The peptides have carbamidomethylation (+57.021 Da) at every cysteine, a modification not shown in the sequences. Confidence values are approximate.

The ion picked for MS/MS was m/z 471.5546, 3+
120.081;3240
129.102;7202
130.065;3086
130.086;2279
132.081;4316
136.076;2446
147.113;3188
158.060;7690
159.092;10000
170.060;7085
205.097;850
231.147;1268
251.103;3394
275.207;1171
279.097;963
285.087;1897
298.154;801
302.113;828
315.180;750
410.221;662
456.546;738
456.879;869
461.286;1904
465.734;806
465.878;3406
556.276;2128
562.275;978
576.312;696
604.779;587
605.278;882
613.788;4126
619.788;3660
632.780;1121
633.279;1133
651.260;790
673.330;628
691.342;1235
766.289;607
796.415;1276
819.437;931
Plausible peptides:
* WDYEKDDWKK (near certain)
Modifications: none; Formula: C66H89N15O20; Share of listed intensity explained: 56%; Backbone bonds with an ion: 8 of 9; Protein: Cytochrome c oxidase subunit 4 (PSYICH_LOCUS10883, A0A9P0D333); Protein positions: 171-180; Organism: Psylliodes chrysocephalus; Measured neutral mass: 1411.642 Da; Stretches of unproven order: Y3-E4
Fragment matches: y1 at 147.113, y2 at 275.207, y3 at 461.286, y3 2+ at 231.147, y4 at 576.312, y5 at 691.342, y6 at 819.437, y6 2+ at 410.221, y8 2+ at 556.276, y9 2+ at 613.788, b2 at 302.113, y1-H2O at 129.102, y1-NH3 at 130.086, y5-H2O at 673.330, y7-H2O 2+ at 465.734, y9-H2O 2+ at 604.779, y9-NH3 2+ at 605.278, precursor-NH3 3+ at 465.878, internal DY-CO at 251.103, internal DY at 279.097, internal WK at 315.180, imm(Y) at 136.076, imm(W) at 159.092

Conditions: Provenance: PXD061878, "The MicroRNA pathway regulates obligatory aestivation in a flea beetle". Sample from Psylliodes chrysocephalus. Experimental condition: material: whole body, adult females (pool of 4). Digestion protease: trypsin. Instrument used: Q Exactive. Fragmentation used: HCD.